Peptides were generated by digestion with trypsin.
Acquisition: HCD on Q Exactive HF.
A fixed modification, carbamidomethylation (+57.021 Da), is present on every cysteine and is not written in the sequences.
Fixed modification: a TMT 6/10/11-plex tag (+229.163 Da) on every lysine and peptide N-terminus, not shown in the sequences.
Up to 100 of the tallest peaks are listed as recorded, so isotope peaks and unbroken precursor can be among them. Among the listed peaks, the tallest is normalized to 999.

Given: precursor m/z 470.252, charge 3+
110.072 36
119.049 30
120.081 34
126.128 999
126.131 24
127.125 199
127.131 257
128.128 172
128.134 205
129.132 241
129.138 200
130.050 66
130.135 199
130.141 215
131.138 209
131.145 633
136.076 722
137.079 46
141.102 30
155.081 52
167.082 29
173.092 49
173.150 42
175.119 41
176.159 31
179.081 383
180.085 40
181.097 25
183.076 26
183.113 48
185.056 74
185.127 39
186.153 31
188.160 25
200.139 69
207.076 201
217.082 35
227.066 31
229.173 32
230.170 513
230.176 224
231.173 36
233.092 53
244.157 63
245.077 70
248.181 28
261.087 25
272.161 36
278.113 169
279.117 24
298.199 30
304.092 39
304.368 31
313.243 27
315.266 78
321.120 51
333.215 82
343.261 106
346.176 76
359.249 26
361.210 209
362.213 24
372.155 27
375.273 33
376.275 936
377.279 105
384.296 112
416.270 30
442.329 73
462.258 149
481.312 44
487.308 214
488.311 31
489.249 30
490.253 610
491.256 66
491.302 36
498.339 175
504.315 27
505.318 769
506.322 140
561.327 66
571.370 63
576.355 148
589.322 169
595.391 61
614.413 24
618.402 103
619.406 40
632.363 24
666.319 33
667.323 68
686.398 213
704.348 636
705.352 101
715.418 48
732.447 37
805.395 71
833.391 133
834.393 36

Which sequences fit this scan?
MEVDEAEK
Estimated probability: 0.99

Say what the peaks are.
376.275 [y1], 505.318 [y2], 576.355 [y3], 361.210 [b1], 490.253 [b2], 589.322 [b3], 704.348 [b4], 833.391 [b5], 359.249 [y1-NH3], 487.308 [y2-H2O], 244.157 [y2-H2O++], 333.215 [a1], 462.258 [a2], 561.327 [a3], 805.395 [a5], 217.082 [int DE-CO], 227.066 [int DE-H2O], 245.077 [int DE], 230.170 [tag ion], 126.128 [reporter ion], 126.131 [reporter ion], 127.125 [reporter ion], 127.131 [reporter ion], 128.128 [reporter ion], 128.134 [reporter ion], 129.132 [reporter ion], 129.138 [reporter ion], 130.135 [reporter ion], 130.141 [reporter ion], 131.138 [reporter ion], 131.145 [reporter ion], 231.173 [tag ion M+1], 362.213 [b1 M+1], 377.279 [y1 M+1], 488.311 [y2-H2O M+1], 491.256 [b2 M+1], 506.322 [y2 M+1], 705.352 [b4 M+1], 834.393 [b5 M+1]

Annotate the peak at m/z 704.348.
The annotation at m/z 704.348 is b4, which stands for the first 4 residues (MEVD), charge 1+.

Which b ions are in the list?
b1, b2, b3, b4 and b5.